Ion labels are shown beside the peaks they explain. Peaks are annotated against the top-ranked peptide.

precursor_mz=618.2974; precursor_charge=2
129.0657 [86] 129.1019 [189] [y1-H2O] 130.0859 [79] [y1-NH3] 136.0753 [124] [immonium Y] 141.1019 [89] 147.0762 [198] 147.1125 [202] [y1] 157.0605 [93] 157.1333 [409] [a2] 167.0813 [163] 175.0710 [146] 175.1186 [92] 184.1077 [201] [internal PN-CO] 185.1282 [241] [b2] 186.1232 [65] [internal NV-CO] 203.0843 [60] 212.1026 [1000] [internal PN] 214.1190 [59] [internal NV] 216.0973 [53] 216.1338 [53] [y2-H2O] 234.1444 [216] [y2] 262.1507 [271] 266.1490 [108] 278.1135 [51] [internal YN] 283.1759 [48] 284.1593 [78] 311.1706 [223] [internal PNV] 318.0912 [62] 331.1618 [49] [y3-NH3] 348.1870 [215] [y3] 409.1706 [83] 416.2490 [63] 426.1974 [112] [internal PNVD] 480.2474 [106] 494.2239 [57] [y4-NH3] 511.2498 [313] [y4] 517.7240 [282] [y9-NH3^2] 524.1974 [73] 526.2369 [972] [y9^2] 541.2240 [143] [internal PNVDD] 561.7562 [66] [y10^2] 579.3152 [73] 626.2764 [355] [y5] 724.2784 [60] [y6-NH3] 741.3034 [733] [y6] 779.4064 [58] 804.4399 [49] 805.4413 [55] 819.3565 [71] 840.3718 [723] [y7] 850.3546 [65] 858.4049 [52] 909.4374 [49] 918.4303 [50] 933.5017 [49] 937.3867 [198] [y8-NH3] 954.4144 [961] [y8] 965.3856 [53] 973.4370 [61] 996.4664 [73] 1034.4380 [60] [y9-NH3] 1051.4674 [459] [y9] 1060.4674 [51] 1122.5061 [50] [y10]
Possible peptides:
  IAPNVDDYNSK (almost certain)
Theoretical neutral mass: 1234.5830 Da
Precursor error: -2.2 ppm
Share of listed intensity explained: 77%
Measured neutral mass: 1234.580 Da
Order not fixed by the main ion series: none

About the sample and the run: Organism: Marchantia polymorpha. For digestion, trypsin was used. Fragmentation was carried out by HCD, with Orbitrap Exploris 480 as the instrument.